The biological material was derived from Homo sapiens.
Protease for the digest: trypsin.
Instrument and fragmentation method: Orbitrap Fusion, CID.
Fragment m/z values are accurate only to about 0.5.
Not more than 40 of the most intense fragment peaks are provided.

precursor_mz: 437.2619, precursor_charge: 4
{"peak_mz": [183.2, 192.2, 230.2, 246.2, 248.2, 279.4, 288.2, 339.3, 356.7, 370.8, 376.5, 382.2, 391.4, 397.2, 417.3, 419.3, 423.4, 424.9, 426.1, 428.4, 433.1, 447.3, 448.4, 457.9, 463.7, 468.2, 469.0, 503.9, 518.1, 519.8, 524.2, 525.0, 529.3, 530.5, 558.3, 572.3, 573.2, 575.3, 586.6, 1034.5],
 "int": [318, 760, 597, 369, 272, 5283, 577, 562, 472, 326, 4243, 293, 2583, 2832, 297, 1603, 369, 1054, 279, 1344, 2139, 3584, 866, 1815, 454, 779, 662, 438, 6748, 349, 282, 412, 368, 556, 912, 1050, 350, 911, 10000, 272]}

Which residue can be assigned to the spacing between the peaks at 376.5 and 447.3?
The residue mass of alanine (A) is 71.0, which matches the gap of 70.8.

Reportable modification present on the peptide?
Yes, it carries a TMT 6/10/11-plex tag on the N-terminus, carbamidomethylation on C2 and a TMT 6/10/11-plex tag on K10.

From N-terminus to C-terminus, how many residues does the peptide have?
Peptide length = 10 residues.

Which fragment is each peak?
y3 2+ = 288.2 | y4 2+ = 356.7 | y1 = 376.5 | b7 3+ = 391.4 | prec-H2O 4+ = 433.1 | y2 = 447.3 | y2 iso1 = 448.4 | b9 3+ = 457.9 | b5 2+ = 468.2 | b6 2+ or a2 = 518.1 | b2-NH3 = 529.3 | y3-NH3 = 558.3 | y3 = 575.3 | b7 2+ = 586.6 | b6 = 1034.5

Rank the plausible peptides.
[TMT6plex]-RC[Carbamidomethyl]YLLVHQAK[TMT6plex]
Match probability: 0.99